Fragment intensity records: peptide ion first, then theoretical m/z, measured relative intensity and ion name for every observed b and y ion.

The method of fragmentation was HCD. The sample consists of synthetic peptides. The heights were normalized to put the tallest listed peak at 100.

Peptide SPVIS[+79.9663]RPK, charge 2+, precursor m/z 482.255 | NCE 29
147.11 33 y1
185.09 100 b2
244.17 22 y2
284.16 77 b3
397.24 10 b4
400.27 17 y3
438.74 75 y7^2
567.27 48 y4
680.35 22 y5
779.42 29 y6

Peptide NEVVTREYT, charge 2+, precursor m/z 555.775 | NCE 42
120.07 11 y1
244.09 57 b2
343.16 16 b3
442.23 4 b4
568.27 14 y4
669.32 49 y5
699.38 4 b6
768.39 100 y6
867.46 63 y7

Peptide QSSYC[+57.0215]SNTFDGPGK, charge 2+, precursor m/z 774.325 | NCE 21
147.11 5 y1
216.10 31 b2
301.19 19 y3
303.13 10 b3
358.21 56 y4
466.19 32 b4
473.24 28 y5
541.73 20 y10^2
620.30 22 y6
623.26 27 y11^2
626.22 9 b5
666.78 22 y12^2
710.30 7 y13^2
713.26 3 b6
721.35 23 y7
835.39 34 y8
922.43 100 y9
1075.41 3 b9
1082.46 75 y10
1190.44 15 b10
1245.52 22 y11
1247.46 3 b11
1332.55 26 y12
1419.58 3 y13

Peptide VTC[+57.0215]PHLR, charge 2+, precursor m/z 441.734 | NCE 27
175.12 6 y1
201.12 15 b2
261.66 7 y4^2
288.20 4 y2
341.68 38 y5^2
361.15 2 b3
392.20 30 y6^2
425.26 7 y3
522.31 100 y4
682.35 62 y5
783.39 26 y6

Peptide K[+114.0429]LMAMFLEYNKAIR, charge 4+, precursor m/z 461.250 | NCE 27
175.12 9 y1
288.20 5 y2
356.23 23 b2
359.24 7 y3
382.72 11 y6^2
385.22 5 y9^3
428.90 4 y10^3
447.25 22 y7^2
487.27 25 b3
487.34 4 y4
503.79 58 y8^2
558.31 37 b4
577.32 100 y9^2
601.38 13 y5
642.84 45 y10^2
678.36 47 y11^2
689.35 22 b5
743.88 9 y12^2
764.44 24 y6
800.42 2 y13^2
836.42 5 b6
893.48 24 y7
1006.57 10 y8
1153.64 3 y9

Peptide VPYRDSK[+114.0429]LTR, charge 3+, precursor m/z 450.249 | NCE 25
197.13 2 b2
276.17 1 y2
389.25 2 y3
417.23 92 y6^2
495.28 2 y7^2
576.81 26 y8^2
625.34 100 y9^2

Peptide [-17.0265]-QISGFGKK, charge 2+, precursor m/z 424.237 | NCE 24
147.11 23 y1
225.12 13 b2
240.15 1 y4^2
268.66 6 y5^2
275.21 4 y2
312.18 100 y6^2
332.23 44 y3
368.72 4 y7^2
369.18 23 b4
479.30 20 y4
516.25 7 b5
536.32 44 y5
573.27 5 b6
623.35 59 y6
701.36 1 b7

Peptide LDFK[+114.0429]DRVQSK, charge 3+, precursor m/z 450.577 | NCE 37
147.11 50 y1
229.12 25 b2
234.14 81 y2
362.20 10 y3
366.70 11 y6^2
461.27 8 y4
487.77 24 y7^2
561.31 27 y8^2
617.37 30 y5
618.82 18 y9^2
732.40 100 y6
889.45 10 b6
974.54 43 y7

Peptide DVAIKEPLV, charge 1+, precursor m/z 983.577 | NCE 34
215.10 26 b2
231.17 6 y2
286.14 100 b3
328.22 15 y3
399.22 21 b4
457.27 2 y4
527.32 2 b5
585.36 8 y5
656.36 44 b6
698.44 1 y6
753.41 2 b7

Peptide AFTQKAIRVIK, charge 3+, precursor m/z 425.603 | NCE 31
147.11 14 y1
219.11 19 b2
260.20 4 y2
320.16 2 b3
350.25 5 y6^2
414.29 18 y7^2
458.77 7 b8^2
478.32 10 y8^2
508.31 4 b9^2
515.37 7 y4
528.85 100 y9^2
564.85 3 b10^2
602.38 28 y10^2
628.45 10 y5
699.49 31 y6
827.58 27 y7
955.64 3 y8

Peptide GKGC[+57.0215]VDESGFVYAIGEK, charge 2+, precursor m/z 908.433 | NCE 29
147.11 26 y1
186.12 42 b2
243.15 8 b3
276.16 12 y2
333.18 100 y3
403.18 19 b4
446.26 48 y4
502.24 28 b5
517.30 54 y5
617.27 24 b6
650.29 6 b12^2
680.36 51 y6
685.81 7 b13^2
746.31 17 b7
779.43 24 y7
833.35 8 b8
879.92 13 y16^2
926.50 10 y8
983.52 35 y9
1037.44 20 b10
1070.55 50 y10
1136.50 31 b11
1199.59 35 y11
1299.57 19 b12
1314.62 79 y12
1370.60 32 b13
1413.69 34 y13
1483.69 35 b14
1540.71 7 b15
1573.72 7 y14
1630.74 46 y15